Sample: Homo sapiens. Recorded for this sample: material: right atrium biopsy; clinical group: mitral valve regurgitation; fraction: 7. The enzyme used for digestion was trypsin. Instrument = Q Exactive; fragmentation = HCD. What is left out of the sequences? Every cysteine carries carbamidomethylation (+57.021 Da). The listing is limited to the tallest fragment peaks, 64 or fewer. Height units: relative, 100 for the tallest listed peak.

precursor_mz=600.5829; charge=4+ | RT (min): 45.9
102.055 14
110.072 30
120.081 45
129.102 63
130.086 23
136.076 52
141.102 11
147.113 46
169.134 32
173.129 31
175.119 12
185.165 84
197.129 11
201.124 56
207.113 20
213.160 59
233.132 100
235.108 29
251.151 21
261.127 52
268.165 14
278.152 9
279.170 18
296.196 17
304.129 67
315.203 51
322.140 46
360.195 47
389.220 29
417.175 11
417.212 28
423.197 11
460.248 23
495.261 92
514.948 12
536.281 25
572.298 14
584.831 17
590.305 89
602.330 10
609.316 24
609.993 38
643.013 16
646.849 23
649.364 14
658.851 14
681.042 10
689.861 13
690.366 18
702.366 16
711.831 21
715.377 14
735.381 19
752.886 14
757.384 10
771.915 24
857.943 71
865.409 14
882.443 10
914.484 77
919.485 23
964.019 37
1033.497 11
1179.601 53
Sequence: M[Oxidation]LVLVLGDLHIPHRCNSLPAK (very strong)
Formula: C106H179N31O28S2 | Matched intensity: 57% | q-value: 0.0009 | Order taken from the database: M1-L2, G7-D8, P12-L18, P19-A20
Fragment ions: imm H (110.07), y1-18 (129.10), y1-17 (130.09), y1 (147.11), internal LV-28 (185.17), b2-64 (197.13), y2-17 (201.12), internal LV (213.16), a2 (233.13), internal LH (251.15), b2 (261.13), b3-64 (296.20), y3 (315.20), b3 (360.20), internal GDLH (423.20), y13(3+) (514.95), y15(3+) (572.30), y10(2+) (590.31), y16(3+) (609.99), y17(3+) (643.01), y11(2+) (646.85), y12(2+) (715.38), y13(2+) (771.92), y15(2+) (857.94), y16(2+) (914.48), y17(2+) (964.02), y10 (1179.60)